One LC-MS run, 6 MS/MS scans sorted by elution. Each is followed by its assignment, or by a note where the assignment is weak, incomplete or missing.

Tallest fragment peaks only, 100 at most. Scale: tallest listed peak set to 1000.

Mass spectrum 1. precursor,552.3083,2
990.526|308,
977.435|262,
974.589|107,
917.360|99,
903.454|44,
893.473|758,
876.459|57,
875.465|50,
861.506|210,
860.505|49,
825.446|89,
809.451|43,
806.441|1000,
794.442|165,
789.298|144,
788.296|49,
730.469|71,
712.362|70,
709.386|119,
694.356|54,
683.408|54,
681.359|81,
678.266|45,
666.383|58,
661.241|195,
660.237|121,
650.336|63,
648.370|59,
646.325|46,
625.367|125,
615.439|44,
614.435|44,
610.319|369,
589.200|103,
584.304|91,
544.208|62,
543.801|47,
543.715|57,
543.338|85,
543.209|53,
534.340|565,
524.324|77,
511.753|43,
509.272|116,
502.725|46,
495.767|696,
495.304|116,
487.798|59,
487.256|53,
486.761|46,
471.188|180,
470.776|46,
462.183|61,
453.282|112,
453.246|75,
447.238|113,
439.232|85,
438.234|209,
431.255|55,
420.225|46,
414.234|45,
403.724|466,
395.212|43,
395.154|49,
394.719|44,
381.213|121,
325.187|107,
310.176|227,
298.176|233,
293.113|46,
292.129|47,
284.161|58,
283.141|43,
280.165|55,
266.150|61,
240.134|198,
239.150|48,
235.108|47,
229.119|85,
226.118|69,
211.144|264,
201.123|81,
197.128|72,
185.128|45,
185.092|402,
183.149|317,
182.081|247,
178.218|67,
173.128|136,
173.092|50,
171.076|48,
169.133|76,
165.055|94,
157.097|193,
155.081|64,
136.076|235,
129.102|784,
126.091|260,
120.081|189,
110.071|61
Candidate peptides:
1. LPSPVTAQKY: high, 99%
Chemical formula: C51H82N12O15
Calculated monoisotopic mass: 1102.6023 Da
Precursor mass error: -0.2 ppm
Backbone bonds with an ion: 9 of 9
Protein: Elongation factor 2 (EEF2, P13639)
Fragment assignments: 806.44 is y_7; 893.47 is y_8; 495.77 is y_9++; 403.72 is y_7++; 185.09 is internal PS; 610.32 is y_5; 183.15 is a_2; 990.53 is y_9; 211.14 is b_2; 182.08 is y_1; 136.08 is imm Y; 298.18 is b_3; 310.18 is y_2; 438.23 is y_3; 157.10 is internal PS-CO; 794.44 is b_8; 173.13 is internal VT-CO; 625.37 is internal PVTAQK; 381.21 is internal PSPV; 709.39 is y_6; 509.27 is y_4; 447.24 is y_8++; 201.12 is internal VT; 169.13 is internal PV-CO; 197.13 is internal PV; 155.08 is internal TA-H2O; 266.15 is internal SPV-H2O; 648.37 is b_7-H2O; 666.38 is b_7; 284.16 is internal SPV; 280.17 is b_3-H2O; 487.26 is y_9-NH3++; 875.47 is y_8-H2O; 173.09 is internal TA; 543.80 is p-NH3++; 486.76 is y_9-H2O++; 420.23 is y_3-H2O; 394.72 is y_7-H2O++; 395.21 is y_7-NH3++

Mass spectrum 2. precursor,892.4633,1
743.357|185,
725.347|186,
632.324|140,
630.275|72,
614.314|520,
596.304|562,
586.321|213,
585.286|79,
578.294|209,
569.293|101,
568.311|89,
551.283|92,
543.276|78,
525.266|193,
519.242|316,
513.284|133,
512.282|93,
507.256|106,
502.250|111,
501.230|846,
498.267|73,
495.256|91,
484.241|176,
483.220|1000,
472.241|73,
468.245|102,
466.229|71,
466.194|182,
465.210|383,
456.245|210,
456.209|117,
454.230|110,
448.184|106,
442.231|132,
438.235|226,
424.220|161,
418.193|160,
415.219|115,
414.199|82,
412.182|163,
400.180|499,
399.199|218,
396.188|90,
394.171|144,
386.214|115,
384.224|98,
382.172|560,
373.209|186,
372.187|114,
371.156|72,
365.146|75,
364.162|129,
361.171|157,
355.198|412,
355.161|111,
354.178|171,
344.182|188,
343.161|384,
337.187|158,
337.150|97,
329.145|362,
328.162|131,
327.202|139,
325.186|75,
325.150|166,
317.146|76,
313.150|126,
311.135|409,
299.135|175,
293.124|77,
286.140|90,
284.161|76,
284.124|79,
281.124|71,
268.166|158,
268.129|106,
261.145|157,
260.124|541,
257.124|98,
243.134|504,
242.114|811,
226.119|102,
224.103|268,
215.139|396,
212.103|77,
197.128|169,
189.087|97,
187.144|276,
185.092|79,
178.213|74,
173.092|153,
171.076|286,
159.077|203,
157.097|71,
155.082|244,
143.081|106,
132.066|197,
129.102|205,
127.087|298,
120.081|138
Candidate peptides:
1. SATSATLEL: fairly high, 90%
Chemical formula: C37H65N9O16
Calculated monoisotopic mass: 891.4549 Da
Precursor mass error: +1.2 ppm
Backbone bonds with an ion: 5 of 8
Protein: Transforming growth factor beta-1-induced transcript 1 protein (TGFB1I1, O43294)
Fragment assignments: 501.23 is b_6-H2O; 260.12 is b_3; 614.31 is b_7-H2O; 243.13 is y_2-H2O; 400.18 is b_5-H2O; 329.15 is b_4-H2O; 519.24 is b_6; 159.08 is b_2; 743.36 is b_8-H2O; 418.19 is b_5; 261.15 is y_2; 632.32 is b_7

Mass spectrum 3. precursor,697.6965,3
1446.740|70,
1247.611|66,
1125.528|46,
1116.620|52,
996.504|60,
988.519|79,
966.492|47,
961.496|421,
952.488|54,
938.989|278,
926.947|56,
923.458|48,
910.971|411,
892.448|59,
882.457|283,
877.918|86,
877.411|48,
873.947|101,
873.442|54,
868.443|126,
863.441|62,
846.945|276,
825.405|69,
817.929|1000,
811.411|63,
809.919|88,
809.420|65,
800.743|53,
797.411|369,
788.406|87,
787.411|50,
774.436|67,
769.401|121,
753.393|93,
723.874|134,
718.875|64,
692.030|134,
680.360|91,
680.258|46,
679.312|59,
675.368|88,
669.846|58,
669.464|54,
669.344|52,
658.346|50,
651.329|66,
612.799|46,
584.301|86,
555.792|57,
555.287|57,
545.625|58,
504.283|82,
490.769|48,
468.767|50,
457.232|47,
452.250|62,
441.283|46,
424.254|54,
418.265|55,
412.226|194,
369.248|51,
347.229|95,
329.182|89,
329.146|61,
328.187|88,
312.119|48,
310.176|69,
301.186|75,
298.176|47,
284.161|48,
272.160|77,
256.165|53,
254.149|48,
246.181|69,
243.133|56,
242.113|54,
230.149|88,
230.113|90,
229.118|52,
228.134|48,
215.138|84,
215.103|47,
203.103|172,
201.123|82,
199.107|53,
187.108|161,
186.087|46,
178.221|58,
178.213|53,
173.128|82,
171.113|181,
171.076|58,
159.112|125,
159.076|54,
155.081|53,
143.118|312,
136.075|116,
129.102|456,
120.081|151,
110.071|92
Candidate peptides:
1. VDLEPTVIDEVRTGTYRQ: high, 99%
Chemical formula: C90H147N25O32
Calculated monoisotopic mass: 2090.0644 Da
Precursor mass error: +1.6 ppm
Backbone bonds with an ion: 10 of 17
Fragment assignments: 817.93 is y_14++; 882.46 is y_15++; 938.99 is y_16++; 187.11 is a_2; 769.40 is y_13++; 136.08 is imm Y; 873.95 is y_15-H2O++ iso1; 809.92 is y_14-NH3++ iso1; 328.19 is b_3; 310.18 is b_3-H2O; 809.42 is y_14-NH3++; 718.88 is y_12++; 863.44 is y_7-H2O; 996.50 is y_17++; 669.85 is y_11++ iso1; 555.79 is y_9++ iso1; 555.29 is y_9++; 873.44 is y_15-H2O++; 669.34 is y_11++; 490.77 is y_8++; 298.18 is internal PTV; 457.23 is b_4; 215.10 is b_2; 612.80 is y_10++

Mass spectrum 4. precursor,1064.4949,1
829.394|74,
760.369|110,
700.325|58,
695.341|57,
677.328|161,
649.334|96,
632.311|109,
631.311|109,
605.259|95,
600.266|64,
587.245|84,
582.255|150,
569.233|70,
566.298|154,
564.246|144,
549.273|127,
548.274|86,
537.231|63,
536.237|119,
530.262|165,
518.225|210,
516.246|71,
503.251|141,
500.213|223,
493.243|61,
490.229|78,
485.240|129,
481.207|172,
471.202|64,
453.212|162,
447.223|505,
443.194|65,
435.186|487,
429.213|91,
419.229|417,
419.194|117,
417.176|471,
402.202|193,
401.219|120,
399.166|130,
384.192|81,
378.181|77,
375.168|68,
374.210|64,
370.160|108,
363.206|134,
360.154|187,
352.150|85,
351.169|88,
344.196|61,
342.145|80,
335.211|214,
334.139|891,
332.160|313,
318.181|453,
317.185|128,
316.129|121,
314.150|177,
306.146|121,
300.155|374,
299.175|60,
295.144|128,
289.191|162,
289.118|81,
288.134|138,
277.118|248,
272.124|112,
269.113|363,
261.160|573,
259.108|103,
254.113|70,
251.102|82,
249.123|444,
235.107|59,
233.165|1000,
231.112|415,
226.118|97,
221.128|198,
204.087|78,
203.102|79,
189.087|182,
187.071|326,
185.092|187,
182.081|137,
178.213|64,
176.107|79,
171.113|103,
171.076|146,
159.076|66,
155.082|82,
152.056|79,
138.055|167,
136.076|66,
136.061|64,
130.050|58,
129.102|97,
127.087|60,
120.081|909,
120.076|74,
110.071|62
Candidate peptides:
1. FIGEFTTSY: high, 98%
Chemical formula: C51H69N9O16
Calculated monoisotopic mass: 1063.4862 Da
Precursor mass error: +1.3 ppm
Backbone bonds with an ion: 6 of 8
Fragment assignments: 233.17 is a_2; 120.08 is imm F; 334.14 is internal GEF; 261.16 is b_2; 447.22 is b_4; 435.19 is internal GEFT; 318.18 is b_3; 419.23 is a_4; 300.16 is internal IGE; 269.11 is y_2; 677.33 is b_6-H2O; 182.08 is y_1; 316.13 is internal GEF-H2O; 370.16 is y_3; 429.21 is b_4-H2O; 352.15 is y_3-H2O; 251.10 is y_2-H2O; 136.08 is imm Y; 600.27 is y_5-H2O; 695.34 is b_6

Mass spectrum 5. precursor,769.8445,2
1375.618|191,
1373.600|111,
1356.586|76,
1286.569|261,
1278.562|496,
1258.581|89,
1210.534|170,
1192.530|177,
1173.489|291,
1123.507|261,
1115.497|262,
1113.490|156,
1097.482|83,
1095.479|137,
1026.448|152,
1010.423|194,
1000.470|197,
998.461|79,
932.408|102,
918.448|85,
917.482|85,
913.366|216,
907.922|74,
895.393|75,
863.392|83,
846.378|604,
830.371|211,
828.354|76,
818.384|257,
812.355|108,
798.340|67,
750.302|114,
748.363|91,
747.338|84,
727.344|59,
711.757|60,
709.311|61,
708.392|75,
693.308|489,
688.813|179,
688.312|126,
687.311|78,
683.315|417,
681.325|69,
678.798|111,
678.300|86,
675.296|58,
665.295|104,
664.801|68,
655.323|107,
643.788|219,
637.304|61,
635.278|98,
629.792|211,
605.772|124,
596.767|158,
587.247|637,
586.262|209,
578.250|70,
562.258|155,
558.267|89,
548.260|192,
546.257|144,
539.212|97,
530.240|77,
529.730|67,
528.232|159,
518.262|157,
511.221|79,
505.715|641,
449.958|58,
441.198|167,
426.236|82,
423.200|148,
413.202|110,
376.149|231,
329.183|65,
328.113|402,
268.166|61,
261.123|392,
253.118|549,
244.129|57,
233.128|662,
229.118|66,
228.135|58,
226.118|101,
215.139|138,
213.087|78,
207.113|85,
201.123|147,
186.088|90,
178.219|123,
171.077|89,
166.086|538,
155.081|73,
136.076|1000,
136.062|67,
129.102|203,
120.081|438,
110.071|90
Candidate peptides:
1. YPYDGIHPDDLSF: high, 99%
Chemical formula: C72H95N15O23
Calculated monoisotopic mass: 1537.6725 Da
Precursor mass error: +1.2 ppm
Backbone bonds with an ion: 10 of 12
Protein: Tyrosine-protein kinase Lyn (LYN, P07948)
Fragment assignments: 136.08 is imm Y; 233.13 is a_2; 587.25 is b_10++; 846.38 is b_7; 253.12 is y_2; 166.09 is y_1; 1278.56 is y_11; 693.31 is y_6; 120.08 is imm F; 683.32 is internal PYDGIH; 328.11 is internal PDD; 261.12 is b_2; 1173.49 is b_10; 1115.50 is y_10; 1286.57 is b_11; 818.38 is a_7; 376.15 is internal PYD; 643.79 is b_11++; 830.37 is y_7; 1000.47 is y_9; 1375.62 is y_12; 688.81 is y_12++ iso1; 441.20 is internal PDDL; 528.23 is internal PDDLS; 423.20 is internal DGIH; 201.12 is internal LS; 546.26 is internal PYDGI; 688.31 is y_12++; 1373.60 is b_12; 678.80 is b_12-H2O++ iso1; 812.36 is y_7-H2O; 539.21 is b_4; 110.07 is imm H; 1258.58 is a_11; 678.30 is b_12-H2O++; 1097.48 is y_10-H2O; 511.22 is a_4; 213.09 is internal PD; 687.31 is b_12++; 578.25 is y_5-H2O; 529.73 is b_9++; 229.12 is internal DL; 675.30 is y_6-H2O

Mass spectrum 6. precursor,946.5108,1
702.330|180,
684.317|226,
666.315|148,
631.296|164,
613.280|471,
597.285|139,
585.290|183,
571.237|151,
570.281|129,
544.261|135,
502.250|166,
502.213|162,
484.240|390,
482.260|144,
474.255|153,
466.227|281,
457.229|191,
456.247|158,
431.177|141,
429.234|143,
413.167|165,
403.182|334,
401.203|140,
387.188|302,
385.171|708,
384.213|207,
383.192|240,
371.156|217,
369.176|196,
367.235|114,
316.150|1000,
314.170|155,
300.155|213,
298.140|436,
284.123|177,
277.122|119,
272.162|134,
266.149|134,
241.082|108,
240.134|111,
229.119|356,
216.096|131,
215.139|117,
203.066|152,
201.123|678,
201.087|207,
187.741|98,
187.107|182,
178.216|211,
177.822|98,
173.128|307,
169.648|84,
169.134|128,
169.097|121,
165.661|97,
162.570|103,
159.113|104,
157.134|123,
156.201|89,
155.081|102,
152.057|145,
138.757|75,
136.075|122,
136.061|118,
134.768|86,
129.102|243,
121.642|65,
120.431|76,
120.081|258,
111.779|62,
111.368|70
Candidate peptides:
1. SLDSVEALL: low, 45%
2. SLDSVEALI: low, 45%
Mass alone cannot separate the I and L versions.
Fragment assignments (best match): 316.15 is b_3; 385.17 is b_4-H2O; 201.12 is b_2; 613.28 is b_6-H2O; 484.24 is b_5-H2O; 403.18 is b_4; 173.13 is a_2; 387.19 is internal SVEA; 684.32 is b_7-H2O; 300.16 is internal VEA; 702.33 is b_7; 502.25 is b_5; 631.30 is b_6; 314.17 is internal EAL; 474.26 is a_5; 431.18 is internal DSVE

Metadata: The sample was taken from Homo sapiens. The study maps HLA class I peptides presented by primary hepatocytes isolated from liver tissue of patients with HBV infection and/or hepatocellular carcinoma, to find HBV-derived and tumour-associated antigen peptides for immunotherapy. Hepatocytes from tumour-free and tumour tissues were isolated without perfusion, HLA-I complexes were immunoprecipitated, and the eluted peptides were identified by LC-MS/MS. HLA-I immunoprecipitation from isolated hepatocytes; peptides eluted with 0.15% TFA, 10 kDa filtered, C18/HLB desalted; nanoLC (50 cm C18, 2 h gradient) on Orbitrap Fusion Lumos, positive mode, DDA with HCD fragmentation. Sample conditions: extract: HLA-I bound peptides (immunoprecipitation). Protease: none. MS instrument: Orbitrap Fusion Lumos | fragmentation: HCD.